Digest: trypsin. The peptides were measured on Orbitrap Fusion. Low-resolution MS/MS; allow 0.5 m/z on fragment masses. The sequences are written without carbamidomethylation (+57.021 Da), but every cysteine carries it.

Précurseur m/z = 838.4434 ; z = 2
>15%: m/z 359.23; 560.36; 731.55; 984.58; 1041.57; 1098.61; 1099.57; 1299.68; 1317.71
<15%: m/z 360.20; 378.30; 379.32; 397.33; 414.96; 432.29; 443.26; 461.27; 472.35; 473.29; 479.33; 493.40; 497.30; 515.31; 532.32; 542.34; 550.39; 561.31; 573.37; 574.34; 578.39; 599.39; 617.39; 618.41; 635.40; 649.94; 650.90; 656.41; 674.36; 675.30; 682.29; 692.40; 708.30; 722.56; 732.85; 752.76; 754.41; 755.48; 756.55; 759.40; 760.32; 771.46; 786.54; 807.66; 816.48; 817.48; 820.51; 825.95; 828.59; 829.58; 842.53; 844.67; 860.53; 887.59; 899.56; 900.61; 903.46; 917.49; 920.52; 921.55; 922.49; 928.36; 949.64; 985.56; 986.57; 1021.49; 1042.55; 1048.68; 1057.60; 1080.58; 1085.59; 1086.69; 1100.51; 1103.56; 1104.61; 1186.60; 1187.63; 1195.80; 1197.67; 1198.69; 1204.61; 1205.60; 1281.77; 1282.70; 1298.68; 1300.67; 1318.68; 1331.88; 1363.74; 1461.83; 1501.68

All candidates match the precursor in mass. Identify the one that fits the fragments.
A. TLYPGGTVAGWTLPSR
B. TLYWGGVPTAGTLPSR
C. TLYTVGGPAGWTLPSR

C, which is TLYTVGGPAGWTLPSR. Matching the b and y ions to the spectrum gives 20 for A, 13 for B and 26 for C.

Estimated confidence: 99%
Marked peaks:
  359.23 y(3)
  378.30 b(3)
  461.27 b(4)-H2O
  472.35 y(4)
  473.29 y(4) iso1
  479.33 b(4)
  550.39 a(5)
  560.36 b(5)-H2O
  573.37 y(5)
  574.34 y(5) iso1
  578.39 b(5)
  599.39 y(12)^2
  617.39 b(6)-H2O
  618.41 b(6)-H2O iso1
  635.40 b(6)
  649.94 y(13)^2
  674.36 b(7)-H2O
  675.30 b(7)-H2O iso1
  692.40 b(7)
  731.55 y(14)^2
  759.40 y(6)
  760.32 y(6) iso1
  816.48 y(7)
  817.48 y(7) iso1
  829.58 p-H2O^2
  899.56 b(10)-H2O
  900.61 b(10)-H2O iso1
  917.49 b(10)
  984.58 y(9)
  985.56 y(9) iso1
  1041.57 y(10)
  1042.55 y(10) iso1
  1085.59 b(11)-H2O
  1086.69 b(11)-H2O iso1
  1098.61 y(11)
  1099.57 y(11) iso1
  1103.56 b(11)
  1104.61 b(11) iso1
  1186.60 b(12)-H2O
  1187.63 b(12)-H2O iso1
  1197.67 y(12)
  1198.69 y(12) iso1
  1204.61 b(12)
  1205.60 b(12) iso1
  1281.77 y(13)-NH3
  1282.70 y(13)-NH3 iso1
  1298.68 y(13)
  1299.68 b(13)-H2O
  1300.67 b(13)-H2O iso1
  1317.71 b(13)
  1318.68 b(13) iso1
  1461.83 y(14)